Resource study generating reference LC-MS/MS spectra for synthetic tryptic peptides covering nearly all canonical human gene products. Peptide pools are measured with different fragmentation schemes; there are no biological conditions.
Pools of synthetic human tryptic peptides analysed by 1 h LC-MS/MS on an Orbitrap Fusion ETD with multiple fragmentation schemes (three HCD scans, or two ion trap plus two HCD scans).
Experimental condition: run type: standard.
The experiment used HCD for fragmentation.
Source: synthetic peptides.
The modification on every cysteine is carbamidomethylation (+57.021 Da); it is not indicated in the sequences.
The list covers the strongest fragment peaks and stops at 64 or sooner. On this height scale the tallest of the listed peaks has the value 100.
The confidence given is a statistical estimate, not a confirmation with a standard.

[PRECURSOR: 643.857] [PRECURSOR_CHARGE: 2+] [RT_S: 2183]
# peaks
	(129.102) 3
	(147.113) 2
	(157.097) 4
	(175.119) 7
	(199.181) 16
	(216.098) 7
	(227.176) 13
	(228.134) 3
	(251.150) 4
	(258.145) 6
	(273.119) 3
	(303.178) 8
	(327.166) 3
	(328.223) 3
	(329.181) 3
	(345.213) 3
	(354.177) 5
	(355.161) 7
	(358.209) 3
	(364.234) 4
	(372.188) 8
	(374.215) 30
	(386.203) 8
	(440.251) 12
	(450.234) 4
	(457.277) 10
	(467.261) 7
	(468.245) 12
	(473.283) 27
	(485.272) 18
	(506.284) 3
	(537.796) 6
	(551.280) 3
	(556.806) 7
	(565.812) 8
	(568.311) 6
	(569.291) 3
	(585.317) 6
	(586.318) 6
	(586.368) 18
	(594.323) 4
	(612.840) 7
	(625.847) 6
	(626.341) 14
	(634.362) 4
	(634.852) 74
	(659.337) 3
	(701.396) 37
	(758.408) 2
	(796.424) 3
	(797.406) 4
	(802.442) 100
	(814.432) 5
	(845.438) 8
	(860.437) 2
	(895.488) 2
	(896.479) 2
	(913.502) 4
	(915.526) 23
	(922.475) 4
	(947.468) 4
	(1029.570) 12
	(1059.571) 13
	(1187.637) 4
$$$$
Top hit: VGTNLTDIVAQR, probability 0.99
Matched intensity: 78%
Fragment annotation: 129.102 a2; 157.097 b2; 175.119 y1; 216.098 internal TN; 228.134 internal NL; 258.145 b3; 273.119 internal GTN; 303.178 y2; 329.181 internal TNL; 354.177 b4-H2O; 355.161 b4-NH3; 372.188 b4; 374.215 y3; 386.203 internal GTNL; 457.277 a5; 467.261 b5-H2O; 468.245 b5-NH3; 473.283 y4; 485.272 b5; 506.284 y9-H2O++; 556.806 y10-H2O++; 565.812 y10++; 568.311 b6-H2O; 569.291 b6-NH3; 585.317 y11-H2O++; 586.318 b6; 586.368 y5; 594.323 y11++; 634.852 prec-H2O++; 701.396 y6; 796.424 b8-H2O; 797.406 b8-NH3; 802.442 y7; 814.432 b8; 895.488 b9-H2O; 896.479 b9-NH3; 913.502 b9; 915.526 y8; 1029.570 y9; 1187.637 y11